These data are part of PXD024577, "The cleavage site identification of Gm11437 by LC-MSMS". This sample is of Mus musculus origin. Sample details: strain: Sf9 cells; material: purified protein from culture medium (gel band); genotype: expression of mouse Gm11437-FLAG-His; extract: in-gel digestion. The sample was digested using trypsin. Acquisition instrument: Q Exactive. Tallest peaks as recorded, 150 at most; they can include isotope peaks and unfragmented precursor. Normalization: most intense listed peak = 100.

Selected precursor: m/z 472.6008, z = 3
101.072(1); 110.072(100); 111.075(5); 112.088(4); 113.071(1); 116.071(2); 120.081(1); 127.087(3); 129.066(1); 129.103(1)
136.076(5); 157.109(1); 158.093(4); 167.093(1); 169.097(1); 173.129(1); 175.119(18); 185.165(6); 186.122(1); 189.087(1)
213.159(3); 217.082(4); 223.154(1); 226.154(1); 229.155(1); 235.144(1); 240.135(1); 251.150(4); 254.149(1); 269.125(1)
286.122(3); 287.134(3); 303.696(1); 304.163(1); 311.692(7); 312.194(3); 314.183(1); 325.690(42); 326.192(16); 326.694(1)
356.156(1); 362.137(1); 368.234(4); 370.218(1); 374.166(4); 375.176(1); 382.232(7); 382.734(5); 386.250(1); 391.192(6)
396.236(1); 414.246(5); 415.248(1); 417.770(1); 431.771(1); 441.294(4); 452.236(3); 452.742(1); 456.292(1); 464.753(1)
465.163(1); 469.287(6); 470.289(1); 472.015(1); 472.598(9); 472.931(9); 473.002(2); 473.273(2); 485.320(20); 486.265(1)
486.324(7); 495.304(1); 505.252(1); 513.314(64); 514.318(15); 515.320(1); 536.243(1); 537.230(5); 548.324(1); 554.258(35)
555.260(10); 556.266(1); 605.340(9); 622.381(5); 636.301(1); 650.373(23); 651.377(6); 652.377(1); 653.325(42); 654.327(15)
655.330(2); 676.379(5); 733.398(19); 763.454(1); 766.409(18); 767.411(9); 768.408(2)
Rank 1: (+57.02)-RVTVHLVYSER, 0.60; or none of these, 0.40
Annotated peaks:
H immonium	110.072
b4	513.314
y5	653.325
b5++	325.690
y4	554.258
b5	650.373
a4	485.320
y6	766.409
y1	175.119
b5++ isotope	326.192
b4 isotope	514.318
y5 isotope	654.327
y4 isotope	555.260
y6 isotope	767.411
precursor+++	472.598
precursor+++ isotope	472.931
b6++	382.232
a4 isotope	486.324
b5 isotope	651.377
y3	391.192
internal-LV-CO	185.165
a5	622.381
b3	414.246
y4-NH3	537.230
H immonium isotope	111.075
Y immonium	136.076
b6++ isotope	382.734
y3-NH3	374.166
R-NH3 immonium	112.088
internal-HL	251.150
internal-SE	217.082
y1-NH3	158.093
y2-NH3	287.134
y7++	452.236
internal-LV	213.159
y6 2nd isotope	768.408
y5 2nd isotope	655.330
internal-SE-CO	189.087
b4 2nd isotope	515.320
b6	763.454
b5++ 2nd isotope	326.694
y4-H2O	536.243
y4 2nd isotope	556.266
b7++	431.771
internal-HL-CO	223.154
y1-H2O	157.109
b3 isotope	415.248
b3-H2O	396.236
a3	386.250
y7++ isotope	452.742
y2	304.163
y5-NH3	636.301
b4-H2O	495.304
b5 2nd isotope	652.377